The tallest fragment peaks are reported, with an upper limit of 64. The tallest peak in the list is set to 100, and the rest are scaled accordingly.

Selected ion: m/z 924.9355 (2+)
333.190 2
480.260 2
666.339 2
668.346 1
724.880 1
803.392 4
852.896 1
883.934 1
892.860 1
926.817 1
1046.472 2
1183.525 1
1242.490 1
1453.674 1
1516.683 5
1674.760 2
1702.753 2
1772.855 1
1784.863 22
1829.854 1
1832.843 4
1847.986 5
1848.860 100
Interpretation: GYSM(+15.99)NHQVIHWFWK, strong
Formula: C88H117N23O20S
Precursor error: -0.1 ppm
Protein: E3 ubiquitin-protein ligase NEDD4 (Nedd4, P46935)
Species: Mus musculus
Residues the ladder does not order: G1-I9
What each peak is:
333.190 → y(2)
480.260 → y(3)
666.339 → y(4)
803.392 → y(5)
1046.472 → b(9)
1183.525 → b(10)
1516.683 → b(12)
1674.760 → a(13)
1702.753 → b(13)
1848.860 → precursor

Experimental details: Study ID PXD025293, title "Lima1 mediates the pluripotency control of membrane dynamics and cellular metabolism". Species of origin: Mus musculus. Sample details: treatment: proximity-dependent biotinylation of Lima1 interactors; extract: anti-biotin antibody enrichment of biotinylated peptides. The peptides come from proteins digested with trypsin. The peptides were measured on timsTOF Pro. Note that fragments of known charge are reported as if singly charged.